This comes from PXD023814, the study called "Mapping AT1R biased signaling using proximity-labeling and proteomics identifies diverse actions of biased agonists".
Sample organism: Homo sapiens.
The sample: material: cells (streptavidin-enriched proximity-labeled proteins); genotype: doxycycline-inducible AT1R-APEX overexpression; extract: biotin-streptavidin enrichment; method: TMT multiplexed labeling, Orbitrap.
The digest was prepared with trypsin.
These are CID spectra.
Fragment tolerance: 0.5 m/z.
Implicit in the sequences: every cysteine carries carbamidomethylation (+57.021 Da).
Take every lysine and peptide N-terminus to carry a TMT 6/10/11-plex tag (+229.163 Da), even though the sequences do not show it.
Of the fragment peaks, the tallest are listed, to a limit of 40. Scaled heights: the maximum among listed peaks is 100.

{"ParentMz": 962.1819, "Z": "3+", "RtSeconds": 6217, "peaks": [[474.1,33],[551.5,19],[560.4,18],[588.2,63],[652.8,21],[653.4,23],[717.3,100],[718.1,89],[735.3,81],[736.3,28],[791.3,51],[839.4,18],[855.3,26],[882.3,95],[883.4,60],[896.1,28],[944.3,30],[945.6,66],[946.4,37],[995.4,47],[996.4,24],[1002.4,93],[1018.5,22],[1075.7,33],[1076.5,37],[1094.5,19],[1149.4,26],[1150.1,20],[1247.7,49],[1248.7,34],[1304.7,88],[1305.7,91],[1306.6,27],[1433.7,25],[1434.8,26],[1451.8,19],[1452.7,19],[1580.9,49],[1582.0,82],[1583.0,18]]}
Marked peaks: 474.1 is y4 | 588.2 is y5 +N | 735.3 is y6 +F | 882.3 is y7 +F | 995.4 is y8 +I | 1094.5 is y9 +V | 1304.7 is y11 +PI | 652.8 is y11^2 | 1451.8 is y12 +F | 1018.5 is b7 | 560.4 is b8^2 +T | 1247.7 is b9 +Q | 1433.7 is b10 +W | 791.3 is b11^2 +F | 839.4 is b12^2 +P | 896.1 is b13^2 +I | 945.6 is b14^2 +V | 1002.4 is b15^2 +I | 1075.7 is b16^2 +F | 1149.4 is b17^2 +F | 736.3 is y6 13C | 996.4 is y8 13C | 1248.7 is b9 13C | 1452.7 is y12 13C
Top candidate: AVDLLNYTQWFPIVIFFNPDSR
Assignment confidence: 0.99
Calculated monoisotopic mass: 2883.5162 Da; Explained intensity: 58%; Cleavages seen: 12 of 21; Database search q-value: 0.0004; Source protein: Tight junction protein 2 (TJP2, Q9UDY2); Protein positions: 797-818; Species: Homo sapiens; Measured neutral mass: 2883.524 Da; Stretches of unproven order: A1-Y7, P19-R22